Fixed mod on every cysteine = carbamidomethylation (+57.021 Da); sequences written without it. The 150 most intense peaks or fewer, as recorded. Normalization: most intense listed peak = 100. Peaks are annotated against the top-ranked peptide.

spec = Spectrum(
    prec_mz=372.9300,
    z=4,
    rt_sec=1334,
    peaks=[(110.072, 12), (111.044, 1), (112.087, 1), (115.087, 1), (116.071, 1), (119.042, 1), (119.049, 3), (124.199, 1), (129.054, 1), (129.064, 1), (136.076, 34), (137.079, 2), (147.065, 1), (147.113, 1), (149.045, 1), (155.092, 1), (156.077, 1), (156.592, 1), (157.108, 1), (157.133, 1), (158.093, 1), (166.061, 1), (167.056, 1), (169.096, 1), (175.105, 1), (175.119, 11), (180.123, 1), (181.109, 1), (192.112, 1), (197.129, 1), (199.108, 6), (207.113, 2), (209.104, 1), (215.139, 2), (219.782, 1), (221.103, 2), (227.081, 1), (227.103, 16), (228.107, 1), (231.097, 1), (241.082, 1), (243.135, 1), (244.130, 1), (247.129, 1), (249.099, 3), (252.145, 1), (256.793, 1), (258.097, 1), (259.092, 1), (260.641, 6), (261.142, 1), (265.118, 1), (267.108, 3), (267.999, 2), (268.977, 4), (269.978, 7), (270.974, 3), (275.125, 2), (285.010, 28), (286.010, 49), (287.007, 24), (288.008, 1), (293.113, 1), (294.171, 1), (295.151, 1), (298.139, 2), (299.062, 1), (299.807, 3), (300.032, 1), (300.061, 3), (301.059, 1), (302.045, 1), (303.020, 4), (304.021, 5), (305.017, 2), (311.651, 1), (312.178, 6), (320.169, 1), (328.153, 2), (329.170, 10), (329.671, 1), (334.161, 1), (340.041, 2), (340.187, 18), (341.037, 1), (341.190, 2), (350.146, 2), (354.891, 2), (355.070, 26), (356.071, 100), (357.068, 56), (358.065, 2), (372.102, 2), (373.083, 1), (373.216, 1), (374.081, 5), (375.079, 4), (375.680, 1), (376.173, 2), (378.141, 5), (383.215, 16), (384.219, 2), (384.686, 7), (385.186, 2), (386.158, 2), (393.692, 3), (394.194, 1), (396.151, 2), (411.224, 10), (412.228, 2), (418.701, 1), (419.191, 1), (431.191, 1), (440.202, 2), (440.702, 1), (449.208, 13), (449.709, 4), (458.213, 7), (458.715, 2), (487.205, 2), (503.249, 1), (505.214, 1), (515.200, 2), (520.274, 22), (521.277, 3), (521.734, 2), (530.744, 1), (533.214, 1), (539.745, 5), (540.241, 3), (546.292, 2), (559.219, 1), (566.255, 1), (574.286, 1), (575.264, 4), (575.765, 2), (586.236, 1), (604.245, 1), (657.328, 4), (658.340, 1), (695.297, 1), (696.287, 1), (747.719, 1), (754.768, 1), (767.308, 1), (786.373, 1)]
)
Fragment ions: y1 +R at 175.119; y2 +H at 312.178; y2(2+) at 156.592; y3 +A at 383.215; y3(2+) at 192.112; y4 +H at 520.274; y4(2+) at 260.641; y5 +H at 657.328; y5(2+) at 329.170; y5(3+) at 219.782; y6 +E at 786.373; y6(2+) at 393.692; y7(2+) +E at 458.213; y8(2+) +Y at 539.745; y9(2+) +A at 575.264; b2 +PE at 227.103; b3 +L at 340.187; b4 +A at 411.224; b5 +Y at 574.286; y1-18 at 157.108; y1-17 at 158.093; y2-17 at 295.151; y4-17 at 503.249; y6-18(2+) at 384.686; y7-18(2+) at 449.208; y8-18(2+) at 530.744; y9-18(2+) at 566.255; a2 at 199.108; a5 at 546.292; EEH-18 internal at 378.141; EEH internal at 396.151; EEHH internal at 533.214; YEEH internal at 559.219; Imm-H at 110.072; Imm-R-17 at 112.087; Imm-Y at 136.076; Imm-Y M+1 at 137.079; b2 M+1 at 228.107; y4(2+) M+1 at 261.142; y5(2+) M+1 at 329.671; b3 M+1 at 341.190; y3 M+1 at 384.219; y6-18(2+) M+1 at 385.186; y6(2+) M+1 at 394.194; b4 M+1 at 412.228; y7-18(2+) M+1 at 449.709; y7(2+) M+1 at 458.715; y4 M+1 at 521.277; y9(2+) M+1 at 575.765
Proposed sequence: PELAYEEHHAHR
Chance of being right: 99%
Not ruled out: none in contention
Mods: none | Chemical formula: C65H93N21O20 | Calculated mass: 1487.6906 Da | Precursor error: +0.2 ppm | Cleavages seen: 10 of 11

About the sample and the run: Derived from Homo sapiens. Fragmentation: HCD.